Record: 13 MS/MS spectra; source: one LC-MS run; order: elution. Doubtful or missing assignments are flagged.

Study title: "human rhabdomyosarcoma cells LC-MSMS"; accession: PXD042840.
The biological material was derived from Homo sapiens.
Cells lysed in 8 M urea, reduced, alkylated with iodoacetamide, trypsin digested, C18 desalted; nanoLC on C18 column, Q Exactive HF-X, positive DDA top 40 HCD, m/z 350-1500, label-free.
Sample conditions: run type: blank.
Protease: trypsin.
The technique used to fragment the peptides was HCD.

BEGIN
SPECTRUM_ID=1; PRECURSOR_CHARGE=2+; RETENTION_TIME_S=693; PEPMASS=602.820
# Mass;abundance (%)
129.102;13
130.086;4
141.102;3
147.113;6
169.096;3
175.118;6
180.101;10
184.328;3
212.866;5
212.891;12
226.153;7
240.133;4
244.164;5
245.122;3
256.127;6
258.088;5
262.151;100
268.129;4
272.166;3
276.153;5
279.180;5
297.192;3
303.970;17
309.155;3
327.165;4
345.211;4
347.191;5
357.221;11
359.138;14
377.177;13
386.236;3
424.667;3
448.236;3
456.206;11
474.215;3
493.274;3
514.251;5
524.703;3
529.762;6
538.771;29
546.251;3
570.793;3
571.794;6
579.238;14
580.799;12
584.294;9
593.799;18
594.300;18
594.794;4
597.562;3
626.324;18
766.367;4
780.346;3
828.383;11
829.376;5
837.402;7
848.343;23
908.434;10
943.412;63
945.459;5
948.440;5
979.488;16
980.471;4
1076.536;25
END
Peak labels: none
Top hit: no reliable match

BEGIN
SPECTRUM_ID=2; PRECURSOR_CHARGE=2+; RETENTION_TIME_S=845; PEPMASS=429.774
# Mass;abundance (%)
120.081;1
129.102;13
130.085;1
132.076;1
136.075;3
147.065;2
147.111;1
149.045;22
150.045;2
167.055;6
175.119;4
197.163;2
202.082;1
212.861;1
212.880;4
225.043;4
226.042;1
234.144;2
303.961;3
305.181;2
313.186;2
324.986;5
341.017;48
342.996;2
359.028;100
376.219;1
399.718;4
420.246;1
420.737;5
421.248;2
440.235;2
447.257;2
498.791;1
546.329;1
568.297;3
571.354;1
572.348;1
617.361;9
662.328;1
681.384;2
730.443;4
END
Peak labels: 147.111 = y1 | 234.144 = y2 | 305.181 = y3 | 376.219 = y4 | 447.257 = y5 | 546.329 = y6 | 617.361 = y7 | 730.443 = y8 | 129.102 = y1-H2O | 130.085 = y1-NH3
Top hit: KIAVAAASK (confidence 90%)

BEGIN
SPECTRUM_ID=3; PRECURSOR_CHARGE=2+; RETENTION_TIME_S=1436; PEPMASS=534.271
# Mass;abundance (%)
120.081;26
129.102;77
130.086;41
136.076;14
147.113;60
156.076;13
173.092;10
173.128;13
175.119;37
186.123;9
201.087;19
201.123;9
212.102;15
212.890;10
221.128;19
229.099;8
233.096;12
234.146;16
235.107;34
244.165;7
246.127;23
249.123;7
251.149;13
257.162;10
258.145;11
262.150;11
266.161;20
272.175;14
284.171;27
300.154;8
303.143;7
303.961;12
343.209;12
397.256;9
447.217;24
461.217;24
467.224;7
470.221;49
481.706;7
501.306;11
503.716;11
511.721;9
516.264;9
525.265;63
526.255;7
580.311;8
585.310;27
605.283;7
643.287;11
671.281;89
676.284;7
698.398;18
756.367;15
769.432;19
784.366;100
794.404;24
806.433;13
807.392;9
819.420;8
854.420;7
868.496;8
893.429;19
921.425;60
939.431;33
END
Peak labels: 147.113 = y1 | 284.171 = y2 | 397.256 = y3 | 671.281 = b5 | 784.366 = b6 | 921.425 = b7 | 461.217 = b7++ | 129.102 = y1-H2O | 130.086 = y1-NH3 | 266.161 = y2-H2O | 229.099 = a2 | 643.287 = a5 | 756.367 = a6 | 893.429 = a7 | 525.265 = p-H2O++
Top hit: C[Pyro-carbamidomethyl]LREEIHK (confidence 35%)

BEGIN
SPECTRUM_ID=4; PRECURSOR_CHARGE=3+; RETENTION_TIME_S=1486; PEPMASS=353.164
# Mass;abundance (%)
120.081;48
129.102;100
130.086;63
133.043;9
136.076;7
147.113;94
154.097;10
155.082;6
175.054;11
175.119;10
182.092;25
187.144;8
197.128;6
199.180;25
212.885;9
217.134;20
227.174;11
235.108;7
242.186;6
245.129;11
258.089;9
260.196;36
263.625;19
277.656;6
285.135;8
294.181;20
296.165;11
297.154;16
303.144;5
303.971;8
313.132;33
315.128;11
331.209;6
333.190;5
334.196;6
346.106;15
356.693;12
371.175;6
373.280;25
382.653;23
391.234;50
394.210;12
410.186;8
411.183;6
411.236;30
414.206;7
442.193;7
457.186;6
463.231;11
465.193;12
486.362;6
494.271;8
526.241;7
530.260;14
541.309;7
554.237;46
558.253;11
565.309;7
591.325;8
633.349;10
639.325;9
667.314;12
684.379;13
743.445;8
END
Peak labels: 147.113 = y1 | 294.181 = y2 | 565.309 = y4 | 356.693 = y5++ | 414.206 = y6++ | 346.106 = b3 | 382.653 = b6++ | 129.102 = y1-H2O | 130.086 = y1-NH3 | 217.134 = y3-NH3++ | 120.081 = immonium F
Top hit: M[Oxidation]T[Dehydrated]DFDRFK (confidence 85%) / M[Oxidation]TD[Dehydrated]FDRFK (confidence 5%)

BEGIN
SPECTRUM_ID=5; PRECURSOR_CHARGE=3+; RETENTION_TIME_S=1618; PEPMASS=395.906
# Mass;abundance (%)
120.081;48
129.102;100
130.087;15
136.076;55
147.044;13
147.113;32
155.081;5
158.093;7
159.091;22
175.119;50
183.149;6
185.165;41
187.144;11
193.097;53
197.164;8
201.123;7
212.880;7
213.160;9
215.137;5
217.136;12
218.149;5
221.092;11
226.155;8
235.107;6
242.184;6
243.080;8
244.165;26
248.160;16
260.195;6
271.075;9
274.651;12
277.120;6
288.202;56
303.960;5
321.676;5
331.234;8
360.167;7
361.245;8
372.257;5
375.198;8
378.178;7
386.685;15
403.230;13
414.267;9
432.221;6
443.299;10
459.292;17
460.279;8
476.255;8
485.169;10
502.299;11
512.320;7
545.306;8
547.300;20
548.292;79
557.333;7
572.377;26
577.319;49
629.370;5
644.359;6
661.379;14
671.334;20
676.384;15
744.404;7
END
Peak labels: 147.113 = y1 | 244.165 = y2 | 372.257 = y3 | 443.299 = y4 | 629.370 = y5 | 744.404 = y6 | 557.333 = b5 | 129.102 = y1-H2O | 130.087 = y1-NH3 | 226.155 = y2-H2O | 159.091 = immonium W
Top hit: KVTLDWAKPK (confidence 90%)

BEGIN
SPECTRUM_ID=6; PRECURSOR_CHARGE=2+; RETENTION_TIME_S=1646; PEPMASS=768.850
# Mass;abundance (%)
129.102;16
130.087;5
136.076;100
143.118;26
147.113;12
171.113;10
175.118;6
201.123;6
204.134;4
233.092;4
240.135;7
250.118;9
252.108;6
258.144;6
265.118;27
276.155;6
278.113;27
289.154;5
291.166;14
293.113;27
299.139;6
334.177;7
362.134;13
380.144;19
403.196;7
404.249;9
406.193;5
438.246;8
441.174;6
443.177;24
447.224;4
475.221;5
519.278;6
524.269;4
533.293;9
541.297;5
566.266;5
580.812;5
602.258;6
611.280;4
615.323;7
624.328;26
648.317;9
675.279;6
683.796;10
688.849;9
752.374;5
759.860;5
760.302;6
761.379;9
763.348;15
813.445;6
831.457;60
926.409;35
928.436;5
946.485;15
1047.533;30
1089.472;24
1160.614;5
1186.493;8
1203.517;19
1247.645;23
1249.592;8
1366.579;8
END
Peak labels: 147.113 = y1 | 276.155 = y2 | 404.249 = y3 | 533.293 = y4 | 648.317 = y5 | 763.348 = y6 | 926.409 = y7 | 1089.472 = y8 | 1203.517 = y9 | 602.258 = y9++ | 1366.579 = y10 | 683.796 = y10++ | 171.113 = b2 | 334.177 = b3 | 611.280 = b5 | 129.102 = y1-H2O | 130.087 = y1-NH3 | 258.144 = y2-H2O | 1186.493 = y9-NH3 | 675.279 = y10-NH3++ | 143.118 = a2 | 250.118 = internal YN-CO | 278.113 = internal YN | 441.174 = internal YNY | 136.076 = immonium Y
Top hit: GLYNYYDDEKEK (confidence 99%)

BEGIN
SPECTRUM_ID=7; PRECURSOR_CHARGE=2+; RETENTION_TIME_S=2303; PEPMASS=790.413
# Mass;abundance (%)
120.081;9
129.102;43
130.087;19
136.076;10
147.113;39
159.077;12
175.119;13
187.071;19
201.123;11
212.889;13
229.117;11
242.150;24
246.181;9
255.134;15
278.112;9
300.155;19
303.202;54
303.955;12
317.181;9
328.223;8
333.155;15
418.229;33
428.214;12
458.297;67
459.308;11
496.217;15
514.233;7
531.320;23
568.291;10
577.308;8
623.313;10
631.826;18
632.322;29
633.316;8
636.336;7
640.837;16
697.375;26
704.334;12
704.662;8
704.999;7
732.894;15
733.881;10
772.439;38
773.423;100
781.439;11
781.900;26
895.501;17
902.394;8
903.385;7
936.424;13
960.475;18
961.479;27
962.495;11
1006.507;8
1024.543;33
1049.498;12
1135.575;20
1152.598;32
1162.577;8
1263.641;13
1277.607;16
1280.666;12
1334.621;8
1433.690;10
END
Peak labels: 147.113 = y1 | 246.181 = y2 | 303.202 = y3 | 418.229 = y4 | 531.320 = y5 | 895.501 = y8 | 1024.543 = y9 | 1152.598 = y10 | 1280.666 = y11 | 640.837 = y11++ | 697.375 = y12++ | 732.894 = y13++ | 187.071 = b2 | 300.155 = b3 | 428.214 = b4 | 936.424 = b8 | 1049.498 = b9 | 1162.577 = b10 | 1277.607 = b11 | 1334.621 = b12 | 1433.690 = b13 | 129.102 = y1-H2O | 130.087 = y1-NH3 | 1135.575 = y10-NH3 | 568.291 = y10-NH3++ | 1263.641 = y11-NH3 | 631.826 = y11-H2O++ | 632.322 = y11-NH3++ | 159.077 = a2 | 781.900 = p-NH3++ | 201.123 = internal ID-CO | 229.117 = internal ID | 242.150 = internal LQ
Top hit: N[Deamidated]ALQQENHIIDGVK (confidence 99%)

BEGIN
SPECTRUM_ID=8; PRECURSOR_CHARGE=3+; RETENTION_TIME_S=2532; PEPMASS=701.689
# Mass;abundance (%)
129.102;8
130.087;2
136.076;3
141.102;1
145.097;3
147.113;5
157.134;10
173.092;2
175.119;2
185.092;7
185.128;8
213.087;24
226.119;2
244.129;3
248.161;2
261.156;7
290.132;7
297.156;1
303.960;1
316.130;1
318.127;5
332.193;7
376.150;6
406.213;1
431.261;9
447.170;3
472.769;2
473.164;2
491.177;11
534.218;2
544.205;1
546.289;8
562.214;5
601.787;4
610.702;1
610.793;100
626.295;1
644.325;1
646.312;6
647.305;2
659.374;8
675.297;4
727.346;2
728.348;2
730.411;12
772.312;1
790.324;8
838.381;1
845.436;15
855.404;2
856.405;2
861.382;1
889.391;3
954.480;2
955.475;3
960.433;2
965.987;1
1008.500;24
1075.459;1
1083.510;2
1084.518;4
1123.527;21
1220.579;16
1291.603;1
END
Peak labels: 147.113 = y1 | 248.161 = y2 | 965.987 = y16++ | 644.325 = y16+++ | 173.092 = b2 | 129.102 = y1-H2O | 130.087 = y1-NH3 | 145.097 = a2 | 136.076 = immonium Y
Top hit: TANKDHLVTAYN[Deamidated]HLFETK (confidence 20%) / TAN[Deamidated]KDHLVTAYNHLFETK (confidence 15%)

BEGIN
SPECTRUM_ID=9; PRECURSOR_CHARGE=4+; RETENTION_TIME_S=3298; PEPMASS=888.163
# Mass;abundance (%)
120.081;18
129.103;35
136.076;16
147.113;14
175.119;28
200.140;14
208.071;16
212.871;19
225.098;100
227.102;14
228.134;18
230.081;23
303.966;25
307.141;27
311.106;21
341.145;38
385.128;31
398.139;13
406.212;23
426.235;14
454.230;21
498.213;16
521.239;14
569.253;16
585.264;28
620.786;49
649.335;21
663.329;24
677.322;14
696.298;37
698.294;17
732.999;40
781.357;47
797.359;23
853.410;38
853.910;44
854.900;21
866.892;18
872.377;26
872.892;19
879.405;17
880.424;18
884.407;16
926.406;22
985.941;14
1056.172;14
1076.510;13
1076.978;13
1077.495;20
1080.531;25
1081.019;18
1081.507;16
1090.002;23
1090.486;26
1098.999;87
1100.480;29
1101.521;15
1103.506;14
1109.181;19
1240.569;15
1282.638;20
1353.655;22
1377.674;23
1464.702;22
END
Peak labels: 147.113 = y1 | 307.141 = y2 | 406.212 = y3 | 521.239 = y4 | 649.335 = y5 | 853.410 = y15++ | 1098.999 = y19++ | 732.999 = y19+++ | 1109.181 = y29+++ | 225.098 = b2 | 385.128 = b3 | 498.213 = b4 | 569.253 = b5 | 698.294 = b6 | 797.359 = b7 | 926.406 = b8 | 585.264 = b10++ | 1240.569 = b11 | 620.786 = b11++ | 1353.655 = b12 | 677.322 = b12++ | 1076.510 = b19++ | 129.103 = y1-H2O | 1090.002 = y19-H2O++ | 1090.486 = y19-NH3++ | 200.140 = internal NL-CO | 228.134 = internal NL | 120.081 = immonium F | 853.910 = y15++ M+1
Top hit: SHC[Carbamidomethyl]IAEVEKDAIPENLPPLTADFAEDKDVC[Carbamidomethyl]K with a potassium ion in place of a proton (+37.956 Da) (unlocalised) (confidence 90%)

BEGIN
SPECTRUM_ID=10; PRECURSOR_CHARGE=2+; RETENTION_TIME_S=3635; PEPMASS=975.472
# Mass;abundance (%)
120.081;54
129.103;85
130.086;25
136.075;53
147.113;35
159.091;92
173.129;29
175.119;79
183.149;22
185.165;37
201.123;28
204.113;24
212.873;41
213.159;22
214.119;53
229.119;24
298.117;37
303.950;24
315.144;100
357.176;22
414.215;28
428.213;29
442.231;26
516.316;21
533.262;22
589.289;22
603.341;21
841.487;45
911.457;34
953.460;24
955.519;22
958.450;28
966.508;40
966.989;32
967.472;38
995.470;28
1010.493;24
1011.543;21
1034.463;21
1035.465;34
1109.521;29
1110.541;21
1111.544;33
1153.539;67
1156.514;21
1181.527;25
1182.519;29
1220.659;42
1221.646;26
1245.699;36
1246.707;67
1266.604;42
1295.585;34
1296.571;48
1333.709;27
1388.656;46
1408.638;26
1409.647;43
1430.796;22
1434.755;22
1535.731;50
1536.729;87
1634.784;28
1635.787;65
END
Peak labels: 147.113 = y1 | 1034.463 = y9 | 1181.527 = y10 | 1296.571 = y11 | 1409.647 = y12 | 214.119 = b2 | 428.213 = b4 | 129.103 = y1-H2O | 130.086 = y1-NH3 | 120.081 = immonium F
Top hit: VNVDIIN[Deamidated]FGEEEVNTEK (confidence 60%) / VNVDIINFGEEEVN[Deamidated]TEK (confidence 20%)

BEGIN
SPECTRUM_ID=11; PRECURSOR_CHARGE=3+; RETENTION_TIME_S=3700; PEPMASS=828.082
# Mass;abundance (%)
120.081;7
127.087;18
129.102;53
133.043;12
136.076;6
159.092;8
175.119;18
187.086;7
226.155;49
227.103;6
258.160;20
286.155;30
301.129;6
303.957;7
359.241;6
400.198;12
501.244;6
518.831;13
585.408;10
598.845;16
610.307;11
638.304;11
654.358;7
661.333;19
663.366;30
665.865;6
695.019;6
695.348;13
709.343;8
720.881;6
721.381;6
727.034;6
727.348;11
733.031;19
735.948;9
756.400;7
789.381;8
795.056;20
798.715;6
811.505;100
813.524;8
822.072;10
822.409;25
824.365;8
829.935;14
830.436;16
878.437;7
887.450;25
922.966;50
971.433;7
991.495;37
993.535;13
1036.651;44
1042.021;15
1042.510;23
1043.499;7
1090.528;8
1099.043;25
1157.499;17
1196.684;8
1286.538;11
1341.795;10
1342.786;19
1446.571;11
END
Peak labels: 175.119 = y1 | 359.241 = y3 | 585.408 = y5 | 811.505 = y7 | 1036.651 = y9 | 518.831 = y9++ | 1196.684 = y10 | 598.845 = y10++ | 663.366 = y11++ | 720.881 = y12++ | 756.400 = y13++ | 829.935 = y14++ | 887.450 = y15++ | 922.966 = y16++ | 991.495 = y17++ | 1042.021 = y18++ | 695.019 = y18+++ | 1099.043 = y19++ | 733.031 = y19+++ | 795.056 = y20+++ | 286.155 = b2 | 400.198 = b3 | 501.244 = b4 | 638.304 = b5 | 709.343 = b6 | 824.365 = b7 | 971.433 = b8 | 1157.499 = b10 | 1286.538 = b11 | 1446.571 = b12 | 654.358 = y11-H2O++ | 878.437 = y15-H2O++ | 1090.528 = y19-NH3++ | 258.160 = a2 | 610.307 = a5 | 822.072 = p-H2O+++ | 822.409 = p-NH3+++ | 226.155 = internal PK | 227.103 = internal PE | 301.129 = internal WN | 120.081 = immonium F | 133.043 = immonium C(cam) | 159.092 = immonium W | 695.348 = y18+++ M+1 | 721.381 = y12++ M+1 | 830.436 = y14++ M+1
Top hit: VWNTHADFADEC[Carbamidomethyl]PKPELLAIR (confidence 99%)

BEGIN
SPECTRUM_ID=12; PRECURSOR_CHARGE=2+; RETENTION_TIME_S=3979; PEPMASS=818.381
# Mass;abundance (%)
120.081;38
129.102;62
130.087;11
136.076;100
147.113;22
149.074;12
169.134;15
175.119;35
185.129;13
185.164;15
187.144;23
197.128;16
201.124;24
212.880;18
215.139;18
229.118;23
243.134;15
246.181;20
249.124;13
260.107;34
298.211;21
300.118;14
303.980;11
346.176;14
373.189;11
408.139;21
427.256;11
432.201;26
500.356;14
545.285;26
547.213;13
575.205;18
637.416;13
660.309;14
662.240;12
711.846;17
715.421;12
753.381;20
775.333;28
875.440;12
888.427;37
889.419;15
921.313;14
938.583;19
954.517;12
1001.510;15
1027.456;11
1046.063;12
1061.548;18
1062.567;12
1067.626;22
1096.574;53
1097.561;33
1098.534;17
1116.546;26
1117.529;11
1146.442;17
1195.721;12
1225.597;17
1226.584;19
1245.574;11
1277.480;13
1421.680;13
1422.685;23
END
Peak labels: 147.113 = y1 | 246.181 = y2 | 715.421 = y7 | 875.440 = y8 | 1061.548 = y10 | 575.205 = b4 | 662.240 = b5 | 1146.442 = b10 | 1277.480 = b11 | 129.102 = y1-H2O | 130.087 = y1-NH3 | 547.213 = a4 | 120.081 = immonium F
Top hit: C[Pyro-carbamidomethyl]FFHSVC[Carbamidomethyl]PAGMIVK (confidence 35%)

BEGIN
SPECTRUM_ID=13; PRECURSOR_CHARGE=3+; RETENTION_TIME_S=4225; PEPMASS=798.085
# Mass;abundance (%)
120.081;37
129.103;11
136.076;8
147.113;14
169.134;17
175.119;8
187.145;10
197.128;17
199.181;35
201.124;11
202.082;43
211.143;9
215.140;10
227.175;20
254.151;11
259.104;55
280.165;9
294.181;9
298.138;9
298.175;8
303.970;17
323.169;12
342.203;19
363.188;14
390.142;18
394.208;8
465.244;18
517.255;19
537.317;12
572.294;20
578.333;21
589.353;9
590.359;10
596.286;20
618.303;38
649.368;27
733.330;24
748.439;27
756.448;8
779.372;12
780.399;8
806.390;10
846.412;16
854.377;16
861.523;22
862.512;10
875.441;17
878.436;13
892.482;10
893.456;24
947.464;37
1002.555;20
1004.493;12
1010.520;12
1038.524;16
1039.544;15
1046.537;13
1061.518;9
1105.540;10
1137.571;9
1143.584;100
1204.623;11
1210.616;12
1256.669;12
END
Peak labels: 147.113 = y1 | 294.181 = y2 | 596.286 = y5 | 893.456 = y8 | 1004.493 = y9 | 1105.540 = y10 | 780.399 = y14++ | 227.175 = b2 | 342.203 = b3 | 129.103 = y1-H2O | 779.372 = y7-NH3 | 875.441 = y8-H2O | 199.181 = a2 | 280.165 = internal PTV-H2O | 298.175 = internal PTV | 120.081 = immonium F
Top hit: LLDFGSLSNLQVTQ[Ammonia-loss]PTVGMNFK (confidence 65%)